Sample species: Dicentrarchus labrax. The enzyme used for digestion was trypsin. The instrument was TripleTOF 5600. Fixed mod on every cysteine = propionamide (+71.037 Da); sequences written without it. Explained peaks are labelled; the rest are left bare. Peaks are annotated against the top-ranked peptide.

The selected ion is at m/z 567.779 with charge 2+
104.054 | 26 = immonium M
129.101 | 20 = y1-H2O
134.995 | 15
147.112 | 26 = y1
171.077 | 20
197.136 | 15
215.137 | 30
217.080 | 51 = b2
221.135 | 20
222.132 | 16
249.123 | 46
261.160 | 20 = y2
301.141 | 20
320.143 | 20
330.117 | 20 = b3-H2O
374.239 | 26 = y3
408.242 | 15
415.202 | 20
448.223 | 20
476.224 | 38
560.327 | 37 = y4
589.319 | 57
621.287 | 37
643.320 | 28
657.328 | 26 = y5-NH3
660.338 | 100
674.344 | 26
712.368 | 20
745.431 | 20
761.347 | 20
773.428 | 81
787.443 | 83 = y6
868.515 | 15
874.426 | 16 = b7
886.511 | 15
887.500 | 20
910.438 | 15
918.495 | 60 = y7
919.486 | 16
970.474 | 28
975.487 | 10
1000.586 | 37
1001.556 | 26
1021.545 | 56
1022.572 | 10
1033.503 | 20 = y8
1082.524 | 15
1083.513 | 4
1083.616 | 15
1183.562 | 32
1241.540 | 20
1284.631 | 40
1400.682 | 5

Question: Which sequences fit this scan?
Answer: TDMLNWLNK
ID confidence: 0.90
Other candidates: none

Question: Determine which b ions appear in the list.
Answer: b2 and b7.

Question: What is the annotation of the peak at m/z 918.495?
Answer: The peak at m/z 918.495 is the ion y7, which here means the last 7 residues (MLNWLNK), charge 1+.